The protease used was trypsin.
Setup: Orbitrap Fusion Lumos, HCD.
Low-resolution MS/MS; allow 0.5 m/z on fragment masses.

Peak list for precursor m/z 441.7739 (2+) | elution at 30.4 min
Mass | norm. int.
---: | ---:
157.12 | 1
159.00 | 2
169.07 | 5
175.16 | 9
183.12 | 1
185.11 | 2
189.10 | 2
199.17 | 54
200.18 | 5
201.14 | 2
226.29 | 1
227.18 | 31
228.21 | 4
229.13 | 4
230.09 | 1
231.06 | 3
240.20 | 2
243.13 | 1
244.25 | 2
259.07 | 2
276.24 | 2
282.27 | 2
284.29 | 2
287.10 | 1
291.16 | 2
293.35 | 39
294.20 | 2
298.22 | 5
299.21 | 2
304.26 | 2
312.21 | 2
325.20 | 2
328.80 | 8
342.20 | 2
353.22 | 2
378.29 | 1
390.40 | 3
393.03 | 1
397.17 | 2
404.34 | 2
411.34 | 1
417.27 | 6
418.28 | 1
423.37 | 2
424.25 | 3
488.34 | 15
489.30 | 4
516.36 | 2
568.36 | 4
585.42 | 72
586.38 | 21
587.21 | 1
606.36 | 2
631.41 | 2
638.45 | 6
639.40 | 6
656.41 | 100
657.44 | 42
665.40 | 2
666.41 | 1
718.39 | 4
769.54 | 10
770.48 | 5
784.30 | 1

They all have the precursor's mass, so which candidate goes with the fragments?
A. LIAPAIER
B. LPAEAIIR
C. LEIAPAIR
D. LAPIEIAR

Pick A, LIAPAIER. b and y ion matches: 12 for A, 4 for B, 4 for C and 6 for D.

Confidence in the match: 99%
Fragment assignments:
  656.41 y6
  585.42 y5
  199.17 a2
  657.44 y6 13C
  293.35 y5^2
  227.18 b2
  586.38 y5 13C
  488.34 y4
  769.54 y7
  175.16 y1
  328.80 y6^2
  417.27 y3
  639.40 y6-NH3
  638.45 y6-H2O
  298.22 b3
  770.48 y7 13C
  568.36 y5-NH3
  489.30 y4 13C
  304.26 y2
  418.28 y3 13C